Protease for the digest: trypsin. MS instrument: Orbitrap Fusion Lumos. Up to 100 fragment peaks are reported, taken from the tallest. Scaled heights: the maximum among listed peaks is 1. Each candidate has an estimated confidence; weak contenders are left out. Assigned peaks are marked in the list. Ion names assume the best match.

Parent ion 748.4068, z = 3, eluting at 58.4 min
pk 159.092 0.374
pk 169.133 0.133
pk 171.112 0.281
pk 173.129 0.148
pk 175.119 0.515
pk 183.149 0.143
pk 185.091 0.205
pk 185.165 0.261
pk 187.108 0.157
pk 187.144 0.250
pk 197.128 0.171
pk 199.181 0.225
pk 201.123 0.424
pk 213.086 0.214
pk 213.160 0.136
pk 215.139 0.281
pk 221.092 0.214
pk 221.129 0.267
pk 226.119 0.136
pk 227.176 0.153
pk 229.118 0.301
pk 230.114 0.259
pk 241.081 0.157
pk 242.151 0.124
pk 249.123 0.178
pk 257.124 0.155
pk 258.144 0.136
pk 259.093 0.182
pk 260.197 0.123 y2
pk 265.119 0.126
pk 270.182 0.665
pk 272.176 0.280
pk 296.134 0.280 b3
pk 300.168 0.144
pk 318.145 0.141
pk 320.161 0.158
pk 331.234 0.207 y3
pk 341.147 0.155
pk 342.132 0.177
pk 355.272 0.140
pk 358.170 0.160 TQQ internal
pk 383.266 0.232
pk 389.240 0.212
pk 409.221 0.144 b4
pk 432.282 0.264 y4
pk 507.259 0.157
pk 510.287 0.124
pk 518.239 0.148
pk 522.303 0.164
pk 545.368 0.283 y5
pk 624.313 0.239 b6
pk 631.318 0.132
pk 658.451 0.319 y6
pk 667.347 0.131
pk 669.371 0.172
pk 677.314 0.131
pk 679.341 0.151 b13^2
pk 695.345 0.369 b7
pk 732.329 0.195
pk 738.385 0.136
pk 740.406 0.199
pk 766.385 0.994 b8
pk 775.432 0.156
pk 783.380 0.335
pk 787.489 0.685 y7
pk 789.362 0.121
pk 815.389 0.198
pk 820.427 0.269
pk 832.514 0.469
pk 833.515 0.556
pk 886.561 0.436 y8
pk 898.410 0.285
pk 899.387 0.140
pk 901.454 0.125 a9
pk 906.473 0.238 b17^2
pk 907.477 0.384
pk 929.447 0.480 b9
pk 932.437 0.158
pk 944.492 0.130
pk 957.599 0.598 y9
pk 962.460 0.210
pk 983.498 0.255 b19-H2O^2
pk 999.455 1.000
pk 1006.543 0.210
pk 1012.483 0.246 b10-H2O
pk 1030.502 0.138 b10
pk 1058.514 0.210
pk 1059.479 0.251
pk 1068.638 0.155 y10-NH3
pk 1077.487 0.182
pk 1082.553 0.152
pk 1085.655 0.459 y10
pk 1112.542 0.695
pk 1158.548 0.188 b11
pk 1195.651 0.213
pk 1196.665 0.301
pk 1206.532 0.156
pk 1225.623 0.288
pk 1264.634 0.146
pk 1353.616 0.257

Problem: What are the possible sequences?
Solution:
#1 TGHLSQAAYTQQAVEILTALK (99%)

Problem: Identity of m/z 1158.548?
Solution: The annotation at m/z 1158.548 is b11, which stands for the first 11 residues (TGHLSQAAYTQ), charge 1+.

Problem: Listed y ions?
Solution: y2, y3, y4, y5, y6, y7, y8, y9 and y10.

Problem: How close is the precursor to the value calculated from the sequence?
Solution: The calculated m/z is 748.4059, so the error is +1.3 ppm.